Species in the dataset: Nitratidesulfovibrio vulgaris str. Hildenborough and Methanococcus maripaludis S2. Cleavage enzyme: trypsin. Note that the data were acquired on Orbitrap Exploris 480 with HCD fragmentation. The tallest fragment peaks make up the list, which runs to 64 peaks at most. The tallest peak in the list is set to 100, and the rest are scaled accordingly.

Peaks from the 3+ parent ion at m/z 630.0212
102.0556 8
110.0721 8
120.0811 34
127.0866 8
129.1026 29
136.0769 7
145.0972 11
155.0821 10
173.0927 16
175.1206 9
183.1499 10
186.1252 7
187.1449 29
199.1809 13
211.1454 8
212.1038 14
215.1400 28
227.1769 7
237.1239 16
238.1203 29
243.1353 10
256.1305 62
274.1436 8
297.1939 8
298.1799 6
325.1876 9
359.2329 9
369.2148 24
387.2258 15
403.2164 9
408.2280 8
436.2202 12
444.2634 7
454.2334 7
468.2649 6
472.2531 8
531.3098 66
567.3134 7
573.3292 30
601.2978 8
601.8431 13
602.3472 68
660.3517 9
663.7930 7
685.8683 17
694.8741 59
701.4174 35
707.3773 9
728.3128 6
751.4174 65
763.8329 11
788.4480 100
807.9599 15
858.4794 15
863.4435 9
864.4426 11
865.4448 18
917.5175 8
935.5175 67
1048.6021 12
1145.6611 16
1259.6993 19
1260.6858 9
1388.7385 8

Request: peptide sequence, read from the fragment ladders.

The precursor ion (m/z 630.0212, charge 3+) has a neutral mass of 1887.042 Da.

Series: y; read from: C-terminus; start: water plus a proton (19.018):
y(n) 531.3098: +512.2920 = an unassigned stretch
y(n) 602.3472: +71.0374 = A
y(n) 701.4174: +99.0702 = V
y(n) 788.4480: +87.0306 = S
y(n) 935.5175: +147.0695 = F
y(n) 1048.6021: +113.0846 = L/I
y(n) 1145.6611: +97.0590 = P
y(n) 1259.6993: +114.0382 = a mass that would fit N, or G + G
y(n) 1388.7385: +129.0392 = E
Gap from the last y ion to MH+: 499.31 = an unassigned stretch

b series, reading in from the N-terminus, initial value a proton (1.007):
b2 173.0927: +172.0854 = a gap that fits A + T (order open)
b3 274.1436: +101.0509 = T
b4 387.2258: +113.0822 = L/I

The complement of y 1388.7385 lies 113.09 from b 387.2258: L/I

So far the sequence reads [gap 172.0854]TLLE[gap 114.0382]PLFSVA[gap 512.2920], with masses in place of the unread parts. Any L could be I.

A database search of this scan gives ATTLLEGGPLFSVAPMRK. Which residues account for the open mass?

The gap of 172.0854 is AT, calculated 172.085.
The gap of 114.0382 is GG, calculated 114.043.
The gap of 512.2920 is PMRK, calculated 512.289.
Calculated mass 1887.029 Da; observed 1887.042 Da.

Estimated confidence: almost certain
Explained peaks: 531.3098 is y4; 602.3472 is y5; 701.4174 is y6; 788.4480 is y7; 935.5175 is y8; 468.2649 is y8^2; 1048.6021 is y9; 1145.6611 is y10; 573.3292 is y10^2; 601.8431 is y11^2; 1259.6993 is y12; 1388.7385 is y13; 694.8741 is y13^2; 751.4174 is y14^2; 807.9599 is y15^2; 858.4794 is y16^2; 173.0927 is b2; 274.1436 is b3; 387.2258 is b4; 129.1026 is y1-H2O; 685.8683 is y13-H2O^2; 155.0821 is b2-H2O; 256.1305 is b3-H2O; 369.2148 is b4-H2O; 145.0972 is a2; 359.2329 is a4; 183.1499 is int(PL-CO); 187.1449 is int(TL-CO); 199.1809 is int(LL-CO); 211.1454 is int(PL); 212.1038 is int(GGP); 215.1400 is int(TL); 227.1769 is int(LL); 243.1353 is int(LE); 325.1876 is int(GGPL); 102.0556 is immonium E; 120.0811 is immonium F